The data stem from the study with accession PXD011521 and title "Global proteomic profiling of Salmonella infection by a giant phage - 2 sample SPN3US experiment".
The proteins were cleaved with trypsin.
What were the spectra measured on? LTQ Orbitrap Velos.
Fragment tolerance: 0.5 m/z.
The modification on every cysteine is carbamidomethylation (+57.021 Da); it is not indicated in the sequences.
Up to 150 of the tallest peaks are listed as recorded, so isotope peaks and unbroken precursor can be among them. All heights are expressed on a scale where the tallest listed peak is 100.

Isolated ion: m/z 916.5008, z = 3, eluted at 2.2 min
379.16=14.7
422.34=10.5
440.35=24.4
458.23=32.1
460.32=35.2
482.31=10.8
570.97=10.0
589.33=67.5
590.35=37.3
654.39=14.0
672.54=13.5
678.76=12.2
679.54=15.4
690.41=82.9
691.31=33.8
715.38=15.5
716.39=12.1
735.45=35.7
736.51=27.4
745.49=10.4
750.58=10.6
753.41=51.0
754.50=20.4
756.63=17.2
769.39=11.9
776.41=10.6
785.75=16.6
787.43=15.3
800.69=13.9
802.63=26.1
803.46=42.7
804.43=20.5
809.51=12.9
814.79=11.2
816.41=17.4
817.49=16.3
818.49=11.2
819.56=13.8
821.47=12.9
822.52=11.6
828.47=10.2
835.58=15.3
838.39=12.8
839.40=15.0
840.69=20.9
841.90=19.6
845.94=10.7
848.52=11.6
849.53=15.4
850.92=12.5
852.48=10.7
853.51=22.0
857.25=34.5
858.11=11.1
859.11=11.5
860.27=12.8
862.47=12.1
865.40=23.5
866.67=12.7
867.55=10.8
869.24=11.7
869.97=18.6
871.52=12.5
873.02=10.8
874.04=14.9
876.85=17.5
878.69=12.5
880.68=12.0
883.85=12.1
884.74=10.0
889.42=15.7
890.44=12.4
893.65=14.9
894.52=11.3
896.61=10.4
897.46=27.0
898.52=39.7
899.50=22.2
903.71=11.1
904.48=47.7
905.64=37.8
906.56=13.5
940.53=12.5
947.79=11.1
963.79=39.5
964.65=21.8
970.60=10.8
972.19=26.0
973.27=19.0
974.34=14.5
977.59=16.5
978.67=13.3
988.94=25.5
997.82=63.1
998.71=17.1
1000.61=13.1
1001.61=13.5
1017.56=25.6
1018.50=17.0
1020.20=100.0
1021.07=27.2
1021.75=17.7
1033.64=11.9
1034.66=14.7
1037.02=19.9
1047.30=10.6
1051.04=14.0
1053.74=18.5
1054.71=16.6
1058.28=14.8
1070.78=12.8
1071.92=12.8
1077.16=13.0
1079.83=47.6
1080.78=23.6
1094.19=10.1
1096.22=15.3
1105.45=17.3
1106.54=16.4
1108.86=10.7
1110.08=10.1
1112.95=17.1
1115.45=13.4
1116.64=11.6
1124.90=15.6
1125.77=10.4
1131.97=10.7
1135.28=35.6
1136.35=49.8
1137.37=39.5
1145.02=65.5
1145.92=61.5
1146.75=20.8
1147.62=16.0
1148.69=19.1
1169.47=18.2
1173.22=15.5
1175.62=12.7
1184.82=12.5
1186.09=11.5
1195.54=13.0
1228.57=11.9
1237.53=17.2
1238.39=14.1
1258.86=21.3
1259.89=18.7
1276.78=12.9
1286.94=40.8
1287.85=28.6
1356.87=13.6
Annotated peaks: 460.32 y3 +WVR, 589.33 y4 +E, 690.41 y5 +T, 803.46 y6 +L, 904.48 y7 +T, 1017.56 y8 +L, 997.82 y17^2, 458.23 b5, 654.39 b7 +PV, 753.41 b8 +V, 1034.66 b11 +PLA, 1276.78 b13 +LE, 735.45 b8-18, 857.25 y14^2 or b17-18^2, 691.31 y5 M+1, 754.50 b8 M+1, 804.43 y6 M+1, 1018.50 y8 M+1
Rank 1: SLGSLPVVPLALEN(+0.98)PIELTLTEWVR - toss-up, 60%; SLGSLPVVPLALENPIELTLTEWVR isolated at M+1 - long shot, 10%
Observed mass: 2746.481 Da